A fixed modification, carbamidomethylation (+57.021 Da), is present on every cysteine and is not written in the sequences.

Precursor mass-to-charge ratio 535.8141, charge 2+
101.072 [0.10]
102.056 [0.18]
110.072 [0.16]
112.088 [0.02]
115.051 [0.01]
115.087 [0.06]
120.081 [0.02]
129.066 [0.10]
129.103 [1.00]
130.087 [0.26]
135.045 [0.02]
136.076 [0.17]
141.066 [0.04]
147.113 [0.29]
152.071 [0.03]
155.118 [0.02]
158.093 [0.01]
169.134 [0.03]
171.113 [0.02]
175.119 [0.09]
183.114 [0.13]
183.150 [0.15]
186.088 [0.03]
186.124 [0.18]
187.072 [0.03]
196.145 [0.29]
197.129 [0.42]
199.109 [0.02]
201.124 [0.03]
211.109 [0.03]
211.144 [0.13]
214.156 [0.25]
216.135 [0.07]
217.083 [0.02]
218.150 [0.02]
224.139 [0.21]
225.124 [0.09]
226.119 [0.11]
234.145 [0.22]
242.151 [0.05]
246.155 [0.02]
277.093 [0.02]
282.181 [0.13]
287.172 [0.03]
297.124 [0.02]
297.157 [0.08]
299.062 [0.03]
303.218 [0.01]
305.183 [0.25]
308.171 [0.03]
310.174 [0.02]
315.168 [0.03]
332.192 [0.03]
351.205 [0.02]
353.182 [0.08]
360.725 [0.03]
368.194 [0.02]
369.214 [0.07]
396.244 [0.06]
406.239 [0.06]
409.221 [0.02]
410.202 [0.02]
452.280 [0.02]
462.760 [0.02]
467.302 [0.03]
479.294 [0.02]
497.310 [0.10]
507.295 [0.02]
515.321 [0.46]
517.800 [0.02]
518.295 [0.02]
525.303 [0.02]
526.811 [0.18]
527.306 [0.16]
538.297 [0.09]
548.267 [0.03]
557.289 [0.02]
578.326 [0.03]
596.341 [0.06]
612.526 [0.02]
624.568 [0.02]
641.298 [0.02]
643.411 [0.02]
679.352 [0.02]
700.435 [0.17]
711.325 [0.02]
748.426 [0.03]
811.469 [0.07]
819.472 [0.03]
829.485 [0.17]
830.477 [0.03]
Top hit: QLEGKPIASK
ID confidence: 99%
Modified residues: none; Precursor error: +0.5 ppm; Intensity explained: 68%; Bonds covered: 7 of 9; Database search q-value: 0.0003; From protein: Nucleolar protein 58 (nop-58, Q8X066); Residues: 407-416; Protein's organism: Neurospora crassa; Observed mass: 1069.614 Da; Order not shown by the fragments: Q1-L2, P6-I7
Interpreted peaks:
101.072 a1
102.056 imm E
129.103 y1-H2O
130.087 y1-NH3
147.113 y1
183.150 internal-PI-CO
186.124 internal-GK
187.072 internal-EG
211.144 internal-PI
214.156 a2
216.135 y2-H2O
224.139 b2-H2O
225.124 b2-NH3
234.145 y2
242.151 b2
282.181 internal-PIA
287.172 y3-H2O
297.157 internal-EGK-H2O
305.183 y3
315.168 internal-EGK
353.182 b3-H2O
369.214 internal-PIAS
406.239 y8-H2O++
410.202 b4-H2O
462.760 b9++
497.310 y5-H2O
515.321 y5
526.811 parent-H2O++
527.306 parent-NH3++
538.297 b5-H2O
643.411 y6
700.435 y7
748.426 b7-H2O
811.469 y8-H2O
819.472 b8-H2O
829.485 y8

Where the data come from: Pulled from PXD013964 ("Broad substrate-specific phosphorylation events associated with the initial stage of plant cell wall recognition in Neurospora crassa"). Taxonomy: Neurospora crassa. The sample: strain: FGSC 2489; genotype: wild type; medium: Vogel's salts, pre-grown on 2% sucrose; treatment: cellobiose; dose: 0.5%; time: 2 minute. The digest was prepared with trypsin. The peptides were measured on Q Exactive.